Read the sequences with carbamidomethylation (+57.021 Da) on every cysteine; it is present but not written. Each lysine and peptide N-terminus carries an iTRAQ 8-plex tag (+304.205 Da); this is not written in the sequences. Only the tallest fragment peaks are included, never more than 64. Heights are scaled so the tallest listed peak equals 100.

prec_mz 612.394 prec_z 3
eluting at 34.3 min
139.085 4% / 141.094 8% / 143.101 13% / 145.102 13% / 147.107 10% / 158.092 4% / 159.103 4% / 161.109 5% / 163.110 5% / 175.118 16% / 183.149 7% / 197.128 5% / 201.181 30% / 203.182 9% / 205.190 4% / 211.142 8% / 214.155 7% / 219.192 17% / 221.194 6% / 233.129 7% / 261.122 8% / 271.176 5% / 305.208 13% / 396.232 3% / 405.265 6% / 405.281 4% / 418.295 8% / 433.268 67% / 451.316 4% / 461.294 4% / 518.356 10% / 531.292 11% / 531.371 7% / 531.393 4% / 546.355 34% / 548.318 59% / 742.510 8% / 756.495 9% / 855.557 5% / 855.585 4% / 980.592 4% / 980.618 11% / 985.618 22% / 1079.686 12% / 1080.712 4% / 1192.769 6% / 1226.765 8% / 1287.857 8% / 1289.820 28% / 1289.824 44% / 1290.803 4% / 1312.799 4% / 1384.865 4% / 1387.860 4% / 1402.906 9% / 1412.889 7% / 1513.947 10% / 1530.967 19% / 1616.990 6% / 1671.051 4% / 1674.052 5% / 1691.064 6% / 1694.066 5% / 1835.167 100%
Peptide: QLPLVKPYLR (0.99)
Formula: C73[13C]14H147N21[15N]2O19
Matched intensity: 57%
Backbone bonds with an ion: 7 of 9
Order not fixed by the main ion series: P7-L9
Assignments:
158.092	y1-NH3
175.118	y1
183.149	int(LP-CO)
211.142	int(LP)
233.129	int(PY-CO)
261.122	int(PY)
271.176	y2-NH3
433.268	b1
518.356	a2
531.292	y4-NH3
546.355	b2
548.318	y4
742.510	int(PLVK)
756.495	b4
855.557	b5
980.618	y5
1079.686	y6
1192.769	y7
1287.857	b6
1289.824	y8
1402.906	y9
1835.167	precursor

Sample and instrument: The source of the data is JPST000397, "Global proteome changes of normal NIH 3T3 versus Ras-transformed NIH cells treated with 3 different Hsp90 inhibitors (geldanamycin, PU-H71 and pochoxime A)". The analysed material came from Mus musculus. An isogenic pair of normal and Ras-transformed NIH-3T3 mouse fibroblasts was used to test how three chemically different Hsp90 inhibitors (geldanamycin, PU-H71, pochoxime A) change the proteome, and whether transformed cells are more sensitive. Cells were treated at IC25 doses or with DMSO for 24 h, and the eight conditions were multiplexed with iTRAQ 8-plex in three biological experiments, each fractionated before LC-MS/MS. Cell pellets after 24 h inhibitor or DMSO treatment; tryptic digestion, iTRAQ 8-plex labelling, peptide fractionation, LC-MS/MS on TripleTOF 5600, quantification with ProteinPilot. Sample details: material: cultured fibroblast cells; time: 24 h treatment; medium: DMEM with 10% fetal bovine serum; mixed in run: normal NIH-3T3 and Ras-transformed NIH-3T3 cells treated with vehicle (DMSO), geldanamycin, PU-H71 or pochoxime A. Proteins were digested with trypsin. Spectra were acquired on TripleTOF 5600.